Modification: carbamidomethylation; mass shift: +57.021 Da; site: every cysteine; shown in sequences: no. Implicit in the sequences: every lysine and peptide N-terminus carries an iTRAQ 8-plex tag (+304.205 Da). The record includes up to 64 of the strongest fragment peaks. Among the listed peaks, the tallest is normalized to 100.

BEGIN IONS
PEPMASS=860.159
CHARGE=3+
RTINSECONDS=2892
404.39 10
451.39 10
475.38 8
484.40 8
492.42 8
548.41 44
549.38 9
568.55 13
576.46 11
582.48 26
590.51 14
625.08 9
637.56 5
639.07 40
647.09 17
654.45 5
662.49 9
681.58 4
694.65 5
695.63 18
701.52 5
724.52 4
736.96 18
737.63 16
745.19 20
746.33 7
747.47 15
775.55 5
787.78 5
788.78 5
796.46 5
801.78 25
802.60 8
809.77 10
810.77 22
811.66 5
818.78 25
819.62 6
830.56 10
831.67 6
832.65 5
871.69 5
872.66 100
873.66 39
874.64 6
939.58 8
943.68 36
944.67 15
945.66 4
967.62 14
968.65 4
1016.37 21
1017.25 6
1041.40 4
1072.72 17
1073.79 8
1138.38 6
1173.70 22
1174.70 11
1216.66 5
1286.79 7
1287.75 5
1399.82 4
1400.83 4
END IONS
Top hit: VAPEEHP[Oxidation]VLLTEAPLNPK (65%) / VAPEEH[Oxidation]PVLLTEAPLNPK (5%) / something unlisted (30%)
The peaks do not settle the modification site.
Peak annotations (first sequence):
872.66,y5
548.41,y2
873.66,y5 isotope
943.68,y6
818.78,b12 2+
1173.70,y8
1016.37,b16 2+
745.19,b11-H2O 2+
1072.72,y7
647.09,b9 2+
944.67,y6 isotope
590.51,b8 2+
967.62,b6
1174.70,y8 isotope
830.56,b5
404.39,b1
809.77,b12-H2O 2+
451.39,y1
549.38,y2 isotope
662.49,y3
484.40,b6 2+
475.38,b2
939.58,y14 2+ or a6
1073.79,y7 isotope
1286.79,y9
831.67,b5 isotope
701.52,b4
1287.75,y9 isotope
694.65,b10-H2O 2+
775.55,y4
968.65,b6 isotope
1399.82,y10
1400.83,y10 isotope

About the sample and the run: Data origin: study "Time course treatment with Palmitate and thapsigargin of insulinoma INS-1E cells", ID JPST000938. The biological material was derived from Rattus rattus. Sample conditions: material: INS-1E insulinoma cells; strain: INS-1E. Digestion of the proteins employed trypsin. MS2 spectra: CID, acquired on LTQ Orbitrap Velos. Low-resolution MS/MS; allow 0.5 m/z on fragment masses.